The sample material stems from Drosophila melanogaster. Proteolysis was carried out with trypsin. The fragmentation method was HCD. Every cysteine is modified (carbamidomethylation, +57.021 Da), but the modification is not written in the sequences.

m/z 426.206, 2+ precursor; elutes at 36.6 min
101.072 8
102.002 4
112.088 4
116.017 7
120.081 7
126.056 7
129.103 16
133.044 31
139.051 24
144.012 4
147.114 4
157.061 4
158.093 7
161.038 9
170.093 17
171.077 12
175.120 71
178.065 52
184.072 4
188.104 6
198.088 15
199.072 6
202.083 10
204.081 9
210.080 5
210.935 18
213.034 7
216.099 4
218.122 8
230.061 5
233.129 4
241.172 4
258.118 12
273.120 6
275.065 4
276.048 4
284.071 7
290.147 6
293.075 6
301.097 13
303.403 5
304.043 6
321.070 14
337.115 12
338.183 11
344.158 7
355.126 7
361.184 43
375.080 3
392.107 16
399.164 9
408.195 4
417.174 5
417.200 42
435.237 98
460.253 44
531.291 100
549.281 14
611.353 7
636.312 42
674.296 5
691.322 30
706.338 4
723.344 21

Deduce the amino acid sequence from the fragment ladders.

Taking the precursor at m/z 426.206 with its charge of 2+, we get a neutral mass of 850.397 Da.

Beginning at water plus a proton (19.018), read the y ions from the C-terminus:
y1 175.120: +156.102 = R
y2 338.183: +163.063 = Y
y3 435.237: +97.054 = P
y4 549.281: +114.044 = N
y5 636.312: +87.031 = S
y6 723.344: +87.032 = S
Step from the last y ion to MH+: 128.06 = Q

b series, read from the N-terminus, beginning at a proton (1.007):
b2 216.099: +215.092 = possibly N + T, or Q + S (order not shown)
b4 417.174: +201.075 = possibly N + S (order not shown)
From: last b ion; to: whole peptide (MH+ - H2O); difference: 416.22 = a gap (residues unknown)

The match is QSSNPYR (calculated mass 850.393 Da).

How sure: 0.99
Assignments: 435.24 y3; 175.12 y1; 636.31 y5; 417.20 p-H2O^2; 723.34 y6; 198.09 b2-H2O; 549.28 y4; 338.18 y2; 399.16 b4-H2O; 101.07 a1; 158.09 y1-NH3; 199.07 b2-NH3; 188.10 a2; 417.17 b4; 112.09 immonium R-NH3; 216.10 b2
Likely co-fragmented peptide: CCAVADR, charge 2, m/z 426.18; its peaks: 290.15 y2; 321.07 b2; 361.18 y3; 392.11 b3; 460.25 y4; 531.29 y5; 691.32 y6